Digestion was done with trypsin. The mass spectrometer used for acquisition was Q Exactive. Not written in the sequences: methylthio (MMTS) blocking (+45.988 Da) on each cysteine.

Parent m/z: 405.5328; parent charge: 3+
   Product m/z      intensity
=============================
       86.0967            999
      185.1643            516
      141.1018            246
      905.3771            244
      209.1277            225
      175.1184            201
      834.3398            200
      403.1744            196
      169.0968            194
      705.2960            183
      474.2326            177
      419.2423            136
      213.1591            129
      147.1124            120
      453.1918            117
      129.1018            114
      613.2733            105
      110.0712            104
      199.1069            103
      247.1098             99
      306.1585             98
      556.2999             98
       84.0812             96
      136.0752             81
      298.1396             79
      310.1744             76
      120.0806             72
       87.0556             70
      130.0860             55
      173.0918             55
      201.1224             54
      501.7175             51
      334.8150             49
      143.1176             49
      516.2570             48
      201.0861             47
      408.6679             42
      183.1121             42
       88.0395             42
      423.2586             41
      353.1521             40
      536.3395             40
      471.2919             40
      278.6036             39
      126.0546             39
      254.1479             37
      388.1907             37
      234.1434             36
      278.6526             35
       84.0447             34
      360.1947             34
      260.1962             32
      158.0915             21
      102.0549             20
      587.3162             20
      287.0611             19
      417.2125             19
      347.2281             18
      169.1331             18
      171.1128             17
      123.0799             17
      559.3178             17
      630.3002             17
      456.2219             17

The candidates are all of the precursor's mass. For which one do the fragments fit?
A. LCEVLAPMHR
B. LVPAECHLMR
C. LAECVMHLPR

B = LVPAECHLMR. b and y ions with a match: 2 for A, 12 for B and 1 for C.

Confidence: confident, 99%
Identified fragments: 84.04 imm(E-H2O); 86.10 imm(L/I); 102.05 imm(E); 110.07 imm(H); 141.10 int(PA-CO); 158.09 y1-NH3; 169.10 int(PA); 173.09 int(AE-CO); 175.12 y1; 185.16 a2; 201.09 int(AE); 213.16 b2; 278.65 y4++; 287.06 int(CH); 298.14 int(PAE); 306.16 y2; 334.82 y8+++; 353.15 y5++; 408.67 y6-H2O++; 419.24 y3; 453.19 y7++; 501.72 y8++; 556.30 y4; 705.30 y5; 834.34 y6; 905.38 y7